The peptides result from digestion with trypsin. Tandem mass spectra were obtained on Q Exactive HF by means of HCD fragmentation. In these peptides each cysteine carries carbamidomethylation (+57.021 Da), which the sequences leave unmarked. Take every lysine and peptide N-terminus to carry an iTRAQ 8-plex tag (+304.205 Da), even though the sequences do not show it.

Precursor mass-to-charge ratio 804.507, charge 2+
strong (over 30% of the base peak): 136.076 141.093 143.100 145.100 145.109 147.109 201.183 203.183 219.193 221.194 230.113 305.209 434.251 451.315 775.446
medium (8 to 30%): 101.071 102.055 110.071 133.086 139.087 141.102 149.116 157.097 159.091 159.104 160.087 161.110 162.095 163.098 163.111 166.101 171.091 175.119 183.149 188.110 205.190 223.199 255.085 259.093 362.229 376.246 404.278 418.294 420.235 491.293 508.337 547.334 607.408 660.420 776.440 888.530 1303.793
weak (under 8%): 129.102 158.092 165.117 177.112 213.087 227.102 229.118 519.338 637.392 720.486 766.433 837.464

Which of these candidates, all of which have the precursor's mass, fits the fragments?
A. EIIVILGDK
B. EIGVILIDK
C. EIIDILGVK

Pick C, EIIDILGVK. Match counts for b and y ions: 4 for A, 3 for B and 8 for C.

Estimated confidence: 0.90
Explained peaks: 102.055: immonium E; 305.209: cleaved tag; 434.251: b(1); 451.315: y(1); 519.338: a(2); 547.334: b(2); 607.408: y(3); 660.420: b(3); 720.486: y(4); 775.446: b(4); 888.530: b(5)